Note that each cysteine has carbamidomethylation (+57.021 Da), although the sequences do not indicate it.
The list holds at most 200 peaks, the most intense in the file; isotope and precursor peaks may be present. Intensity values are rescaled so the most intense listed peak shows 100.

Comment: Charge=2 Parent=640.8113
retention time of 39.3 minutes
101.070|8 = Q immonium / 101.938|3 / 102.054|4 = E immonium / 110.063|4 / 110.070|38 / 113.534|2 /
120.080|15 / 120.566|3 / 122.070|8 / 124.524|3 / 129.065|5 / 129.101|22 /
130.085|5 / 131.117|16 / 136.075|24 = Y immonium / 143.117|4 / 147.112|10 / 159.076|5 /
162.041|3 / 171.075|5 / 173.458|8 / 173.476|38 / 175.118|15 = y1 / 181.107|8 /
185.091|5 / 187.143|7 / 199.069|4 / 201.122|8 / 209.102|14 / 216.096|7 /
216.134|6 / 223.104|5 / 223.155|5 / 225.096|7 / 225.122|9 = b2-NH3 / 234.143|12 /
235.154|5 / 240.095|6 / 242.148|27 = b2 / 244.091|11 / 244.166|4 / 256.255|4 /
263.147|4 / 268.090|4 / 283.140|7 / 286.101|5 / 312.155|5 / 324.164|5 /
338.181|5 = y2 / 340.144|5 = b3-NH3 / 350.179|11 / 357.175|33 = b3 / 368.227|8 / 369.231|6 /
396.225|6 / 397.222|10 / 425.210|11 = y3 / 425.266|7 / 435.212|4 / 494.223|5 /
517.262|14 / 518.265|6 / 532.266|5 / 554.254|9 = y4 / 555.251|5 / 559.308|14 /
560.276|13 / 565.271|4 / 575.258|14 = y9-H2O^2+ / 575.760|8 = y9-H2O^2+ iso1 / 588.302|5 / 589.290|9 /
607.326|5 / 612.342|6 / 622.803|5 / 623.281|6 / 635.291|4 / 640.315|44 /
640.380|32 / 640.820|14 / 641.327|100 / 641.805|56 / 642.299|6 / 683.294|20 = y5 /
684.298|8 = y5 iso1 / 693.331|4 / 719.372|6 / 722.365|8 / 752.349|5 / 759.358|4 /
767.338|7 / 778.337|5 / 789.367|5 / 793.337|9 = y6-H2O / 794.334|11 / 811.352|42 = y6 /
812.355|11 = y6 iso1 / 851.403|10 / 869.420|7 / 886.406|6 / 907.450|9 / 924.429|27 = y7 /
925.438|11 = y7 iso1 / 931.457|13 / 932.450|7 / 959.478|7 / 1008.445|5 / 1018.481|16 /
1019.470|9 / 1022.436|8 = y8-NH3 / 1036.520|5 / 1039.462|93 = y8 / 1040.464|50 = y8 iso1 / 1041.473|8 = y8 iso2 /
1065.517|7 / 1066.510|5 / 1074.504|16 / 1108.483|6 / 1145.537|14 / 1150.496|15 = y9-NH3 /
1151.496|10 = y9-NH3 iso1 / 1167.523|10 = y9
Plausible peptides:
- IQDIQEESYR [almost certain, 99%]
Modified residues: none; Molecular formula: C54H85N15O21; Theoretical neutral mass: 1279.6044 Da; Precursor error: +2.8 ppm; Residues the ladder does not order: none
Further peaks fit a co-eluting peptide: HADGLFTSGYSK/2 at m/z 641.81, with y1 147.112, b2 209.102, y2 234.143, y7 789.367, y9 959.478, y10 1074.504, y11 1145.537

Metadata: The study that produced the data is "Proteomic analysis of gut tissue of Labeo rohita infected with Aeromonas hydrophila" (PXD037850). organism=Labeo rohita. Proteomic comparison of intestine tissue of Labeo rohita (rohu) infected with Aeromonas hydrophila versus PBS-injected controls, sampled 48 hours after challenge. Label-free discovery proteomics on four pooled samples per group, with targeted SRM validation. Recorded for this sample: material: intestine tissue; treatment: vehicle (PBS injection); time: 48 hours post infection. Proteolysis: trypsin. Data were collected with HCD fragmentation on Orbitrap Fusion.